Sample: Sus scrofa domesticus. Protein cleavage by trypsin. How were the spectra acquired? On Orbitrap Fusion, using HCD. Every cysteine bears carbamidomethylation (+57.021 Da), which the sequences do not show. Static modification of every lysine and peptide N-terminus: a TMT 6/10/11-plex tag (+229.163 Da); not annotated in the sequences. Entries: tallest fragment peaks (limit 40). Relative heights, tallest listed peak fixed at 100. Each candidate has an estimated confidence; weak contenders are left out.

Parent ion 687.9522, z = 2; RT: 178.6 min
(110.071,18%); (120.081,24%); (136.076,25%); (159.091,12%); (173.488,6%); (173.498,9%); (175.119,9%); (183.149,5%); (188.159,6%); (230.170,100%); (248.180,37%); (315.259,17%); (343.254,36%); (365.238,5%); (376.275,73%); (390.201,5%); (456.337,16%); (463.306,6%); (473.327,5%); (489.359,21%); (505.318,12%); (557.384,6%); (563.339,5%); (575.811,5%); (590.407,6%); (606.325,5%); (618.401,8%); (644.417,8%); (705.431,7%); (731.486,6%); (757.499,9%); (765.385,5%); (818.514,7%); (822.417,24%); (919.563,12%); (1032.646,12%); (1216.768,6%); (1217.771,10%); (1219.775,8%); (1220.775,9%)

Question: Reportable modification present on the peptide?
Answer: Modifications to report: none.

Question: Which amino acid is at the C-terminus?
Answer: The residue is lysine (K).

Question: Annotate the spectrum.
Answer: 376.275 (y1) | 505.318 (y2) | 618.401 (y3) | 731.486 (y4) | 818.514 (y5) | 919.563 (y6) | 1032.646 (y7) | 343.254 (b1) | 456.337 (b2) | 557.384 (b3) | 644.417 (b4) | 757.499 (b5) | 315.259 (a1) | 230.170 (whole tag)

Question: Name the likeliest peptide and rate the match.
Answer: IITSLLEK
Probability: 98%
Alternatives: none

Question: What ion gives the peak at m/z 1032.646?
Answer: The peak at m/z 1032.646 is the ion y7, which here means the last 7 residues (ITSLLEK), charge 1+.

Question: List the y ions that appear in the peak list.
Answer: y1, y2, y3, y4, y5, y6 and y7.

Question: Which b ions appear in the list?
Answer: b1, b2, b3, b4 and b5.

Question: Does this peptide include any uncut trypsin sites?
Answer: No, none.